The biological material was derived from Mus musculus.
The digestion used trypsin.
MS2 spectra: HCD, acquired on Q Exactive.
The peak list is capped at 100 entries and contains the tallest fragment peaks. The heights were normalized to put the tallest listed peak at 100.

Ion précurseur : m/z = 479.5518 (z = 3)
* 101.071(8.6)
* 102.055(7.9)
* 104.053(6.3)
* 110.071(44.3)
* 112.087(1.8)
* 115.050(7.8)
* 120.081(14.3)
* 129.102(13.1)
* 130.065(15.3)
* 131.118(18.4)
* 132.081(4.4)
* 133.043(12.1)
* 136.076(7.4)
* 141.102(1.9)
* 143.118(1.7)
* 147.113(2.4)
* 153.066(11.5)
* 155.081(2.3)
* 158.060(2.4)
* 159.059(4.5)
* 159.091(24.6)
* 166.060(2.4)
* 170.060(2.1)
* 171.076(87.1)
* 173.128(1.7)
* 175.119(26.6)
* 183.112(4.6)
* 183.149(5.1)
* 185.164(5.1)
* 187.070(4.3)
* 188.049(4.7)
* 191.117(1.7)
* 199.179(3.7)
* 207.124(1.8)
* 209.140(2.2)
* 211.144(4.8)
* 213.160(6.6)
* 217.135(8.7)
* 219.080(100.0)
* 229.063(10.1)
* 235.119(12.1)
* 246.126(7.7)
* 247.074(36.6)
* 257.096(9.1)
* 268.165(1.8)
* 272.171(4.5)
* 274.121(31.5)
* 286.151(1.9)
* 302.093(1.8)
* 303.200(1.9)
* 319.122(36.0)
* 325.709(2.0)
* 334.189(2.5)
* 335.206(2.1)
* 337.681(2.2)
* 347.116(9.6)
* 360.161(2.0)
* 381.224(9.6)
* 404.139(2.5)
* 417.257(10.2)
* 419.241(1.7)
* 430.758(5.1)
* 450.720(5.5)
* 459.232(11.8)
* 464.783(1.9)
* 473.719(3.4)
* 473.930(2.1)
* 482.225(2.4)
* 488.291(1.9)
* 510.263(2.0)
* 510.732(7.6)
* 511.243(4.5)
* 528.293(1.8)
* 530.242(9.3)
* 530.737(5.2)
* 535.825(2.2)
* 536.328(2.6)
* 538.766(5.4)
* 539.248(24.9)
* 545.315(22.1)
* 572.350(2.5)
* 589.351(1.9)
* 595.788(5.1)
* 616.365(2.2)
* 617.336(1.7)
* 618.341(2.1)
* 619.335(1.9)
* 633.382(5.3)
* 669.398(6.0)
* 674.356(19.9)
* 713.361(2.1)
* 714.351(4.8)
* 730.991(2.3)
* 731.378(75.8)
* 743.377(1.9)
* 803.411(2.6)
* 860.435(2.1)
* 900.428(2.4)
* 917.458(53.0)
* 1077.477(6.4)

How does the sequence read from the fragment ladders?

Precursor m/z = 479.5518, charge = 3+, neutral mass = 1435.634 Da.

y-ion series, C-terminus onward, starting at 19.018 (water plus a proton):
y1 175.119: +156.101 = R
y 417.257: +242.138 = tentatively E + L/I, or K + N, order unknown
y 545.315: +128.058 = Q
y 674.356: +129.041 = E
y 731.378: +57.022 = G
y 917.458: +186.080 = W
The whole peptide (MH+) lies 519.18 above the last y ion, matching an unassigned stretch

Reading the b ions from the N-terminus, with a proton (1.007) as the start:
b2 247.074: +246.067 = tentatively D + M, order unknown
b3 360.161: +113.087 = L/I

Across the two ladders, b 360.161 to the complement of y 917.458: 160.03 = C(+57.02)

That gives {246.067}LC[+57.0215]WGEQ{242.138}R; these steps do not settle the rest. L is written for L/I.

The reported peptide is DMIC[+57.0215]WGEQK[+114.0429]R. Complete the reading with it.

DM weighs 246.067, for the gap of 246.067.
K[+114.0429] weighs 242.138, for the gap of 242.138.
Calculated mass 1435.634 Da; observed 1435.634 Da.

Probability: 0.99
Fragment annotation: {"a(2)": 219.080, "y(5)": 731.378, "y(6)": 917.458, "b(2)": 247.074, "internal C[+57.0215]W-CO": 319.122, "internal IC[+57.0215]": 274.121, "y(1)": 175.119, "y(7)^2": 539.248, "immonium W": 159.091, "y(3)": 545.315, "y(4)": 674.356, "immonium C(cam)": 133.043, "y(6)^2": 459.232, "y(2)": 417.257, "b(2)-H2O": 229.063, "internal C[+57.0215]W": 347.116, "y(7)-H2O^2": 530.242, "immonium Q": 101.071, "immonium E": 102.055, "internal IC[+57.0215]-CO": 246.126, "immonium M": 104.053, "y(6)-NH3^2": 450.720, "y(7)-NH3^2": 530.737, "y(8)^2": 595.788, "y(5)-NH3": 714.351, "internal GE": 187.070, "internal C[+57.0215]WG": 404.139, "y(6)-NH3": 900.428, "y(4)^2": 337.681, "y(5)-H2O": 713.361, "b(3)": 360.161, "y(3)-NH3": 528.293, "immonium R-NH3": 112.087}